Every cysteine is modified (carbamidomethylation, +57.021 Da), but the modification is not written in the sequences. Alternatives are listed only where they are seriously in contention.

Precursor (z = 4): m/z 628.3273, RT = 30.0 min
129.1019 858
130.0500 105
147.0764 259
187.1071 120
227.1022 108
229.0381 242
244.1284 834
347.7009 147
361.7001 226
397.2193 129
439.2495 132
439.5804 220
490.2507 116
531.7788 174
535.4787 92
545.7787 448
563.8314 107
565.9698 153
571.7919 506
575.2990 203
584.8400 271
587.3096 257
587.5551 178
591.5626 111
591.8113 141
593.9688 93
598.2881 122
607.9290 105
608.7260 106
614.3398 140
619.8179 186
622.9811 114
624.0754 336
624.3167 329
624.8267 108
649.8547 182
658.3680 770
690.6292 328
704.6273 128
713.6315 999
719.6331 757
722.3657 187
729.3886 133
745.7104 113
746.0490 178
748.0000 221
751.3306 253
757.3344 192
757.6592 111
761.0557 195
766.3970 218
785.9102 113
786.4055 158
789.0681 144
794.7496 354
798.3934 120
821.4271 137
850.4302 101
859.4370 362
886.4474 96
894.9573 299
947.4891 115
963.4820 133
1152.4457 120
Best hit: KTVQQHAGETDPVTTMRAVRRE (90%)
PTMs: none; Calculated mass: 2509.2820 Da; Error: -0.7 ppm; Matched intensity: 25%; Cleavages seen: 6 of 21; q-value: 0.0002; Species: Homo sapiens; Measured neutral mass: 2509.280 Da; Residues whose order the peaks leave open: K1-T2, V3-Q5, G8-E9, T10-D11, P12-E22
Fragment ions:
y1-H2O 130.0500
b6²⁺ 361.7001
b7²⁺ 397.2193
y11³⁺ 439.2495
b9²⁺ 490.2507
b10-H2O²⁺ 531.7788
b11²⁺ 598.2881
p-NH3⁴⁺ 624.0754
y11-NH3²⁺ 649.8547
y11²⁺ 658.3680
y20³⁺ 761.0557
y13²⁺ 766.3970
y15-H2O²⁺ 850.4302
y15²⁺ 859.4370
y16-NH3²⁺ 886.4474
y16²⁺ 894.9573
y17²⁺ 963.4820

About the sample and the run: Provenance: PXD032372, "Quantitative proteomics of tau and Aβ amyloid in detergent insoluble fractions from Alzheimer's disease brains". This sample is of Homo sapiens origin. Sample conditions: material: frontal cortex; clinical group: Alzheimer's disease. Peptides were produced with Lys-N as the protease. Acquisition details: instrument Orbitrap Eclipse, fragmentation HCD.